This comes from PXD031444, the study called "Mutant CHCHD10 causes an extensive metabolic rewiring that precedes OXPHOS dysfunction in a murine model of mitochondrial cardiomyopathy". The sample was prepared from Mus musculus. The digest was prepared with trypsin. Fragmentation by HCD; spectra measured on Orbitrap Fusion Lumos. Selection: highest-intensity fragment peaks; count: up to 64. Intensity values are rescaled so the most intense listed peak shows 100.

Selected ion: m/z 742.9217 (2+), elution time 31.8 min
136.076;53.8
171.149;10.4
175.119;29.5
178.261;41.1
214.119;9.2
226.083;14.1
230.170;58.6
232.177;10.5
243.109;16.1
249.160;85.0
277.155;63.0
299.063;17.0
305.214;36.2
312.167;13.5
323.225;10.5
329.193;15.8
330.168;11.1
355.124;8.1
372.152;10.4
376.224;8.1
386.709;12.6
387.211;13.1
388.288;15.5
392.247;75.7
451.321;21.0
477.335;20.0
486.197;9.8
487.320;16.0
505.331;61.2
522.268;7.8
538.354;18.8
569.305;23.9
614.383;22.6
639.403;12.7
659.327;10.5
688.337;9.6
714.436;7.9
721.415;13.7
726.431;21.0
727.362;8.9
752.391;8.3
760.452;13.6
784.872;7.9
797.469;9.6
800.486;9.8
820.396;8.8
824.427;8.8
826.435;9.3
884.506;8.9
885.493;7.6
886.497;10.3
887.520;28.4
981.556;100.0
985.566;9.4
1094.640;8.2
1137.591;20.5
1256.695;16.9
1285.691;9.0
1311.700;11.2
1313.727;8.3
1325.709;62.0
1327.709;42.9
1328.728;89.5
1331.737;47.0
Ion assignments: 175.12 [y1] | 305.21 [cleaved tag] | 312.17 [y3-NH3] | 329.19 [y3] | 522.27 [b2] | 659.33 [b3] | 885.49 [b5]
Potential peptides:
1. [TMTpro]-GC[Carbamidomethyl]HLLVATPGR (confidence 0.90)
Mods: a TMTpro tag on the N-terminus and carbamidomethylation on C2; Bonds covered: 5 of 10; Neutral mass: 1483.829 Da; Order not shown by the fragments: G1-C2, V6-T8, P9-G10